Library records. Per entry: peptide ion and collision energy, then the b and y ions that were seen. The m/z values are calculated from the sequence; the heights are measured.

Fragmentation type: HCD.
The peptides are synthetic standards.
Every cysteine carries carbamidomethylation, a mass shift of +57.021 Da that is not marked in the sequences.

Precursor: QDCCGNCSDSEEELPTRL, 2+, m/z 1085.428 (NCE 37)
m/z 244.093 intensiteit 7 = b2+
m/z 288.203 intensiteit 4 = y2+
m/z 389.251 intensiteit 2 = y3+
m/z 404.123 intensiteit 16 = b3+
m/z 486.303 intensiteit 100 = y4+
m/z 599.388 intensiteit 32 = y5+
m/z 728.430 intensiteit 16 = y6+
m/z 735.219 intensiteit 1 = b6+
m/z 857.473 intensiteit 15 = y7+
m/z 986.515 intensiteit 6 = y8+
m/z 1019.880 intensiteit 4 = b17++
m/z 1073.547 intensiteit 25 = y9+
m/z 1188.574 intensiteit 9 = y10+
m/z 1275.606 intensiteit 18 = y11+
m/z 1435.637 intensiteit 10 = y12+
m/z 1549.680 intensiteit 2 = y13+
m/z 1606.701 intensiteit 5 = y14+

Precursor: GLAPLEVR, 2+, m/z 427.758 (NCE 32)
m/z 171.113 intensiteit 55 = b2+
m/z 175.119 intensiteit 12 = y1+
m/z 242.150 intensiteit 6 = b3+
m/z 274.187 intensiteit 26 = y2+
m/z 307.187 intensiteit 60 = y5++
m/z 342.706 intensiteit 3 = y6++
m/z 403.230 intensiteit 25 = y3+
m/z 516.314 intensiteit 39 = y4+
m/z 613.367 intensiteit 100 = y5+
m/z 684.404 intensiteit 37 = y6+

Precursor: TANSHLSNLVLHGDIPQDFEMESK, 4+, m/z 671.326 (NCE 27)
m/z 147.113 intensiteit 4 = y1+
m/z 173.092 intensiteit 3 = b2+
m/z 234.145 intensiteit 7 = y2+
m/z 363.187 intensiteit 3 = y3+
m/z 385.673 intensiteit 5 = y6++
m/z 487.248 intensiteit 1 = b14+++
m/z 494.228 intensiteit 10 = y4+
m/z 511.226 intensiteit 1 = b5+
m/z 519.272 intensiteit 1 = b10++
m/z 555.742 intensiteit 11 = y9++
m/z 557.293 intensiteit 2 = b16+++
m/z 623.271 intensiteit 17 = y5+
m/z 638.322 intensiteit 4 = b18+++
m/z 644.344 intensiteit 6 = b12++
m/z 672.855 intensiteit 1 = b13++
m/z 730.359 intensiteit 49 = b20+++
m/z 730.368 intensiteit 49 = b14++
m/z 770.339 intensiteit 17 = y6+
m/z 786.910 intensiteit 100 = b15++
m/z 825.385 intensiteit 2 = b8+
m/z 835.436 intensiteit 5 = b16++
m/z 837.404 intensiteit 4 = y22+++
m/z 885.366 intensiteit 28 = y7+
m/z 899.466 intensiteit 8 = b17++
m/z 929.456 intensiteit 1 = y16++
m/z 938.469 intensiteit 2 = b9+
m/z 956.979 intensiteit 16 = b18++
m/z 1013.424 intensiteit 4 = y8+
m/z 1030.513 intensiteit 2 = b19++
m/z 1037.537 intensiteit 2 = b10+
m/z 1086.536 intensiteit 1 = y19++
m/z 1110.477 intensiteit 1 = y9+
m/z 1150.621 intensiteit 2 = b11+
m/z 1572.813 intensiteit 1 = b15+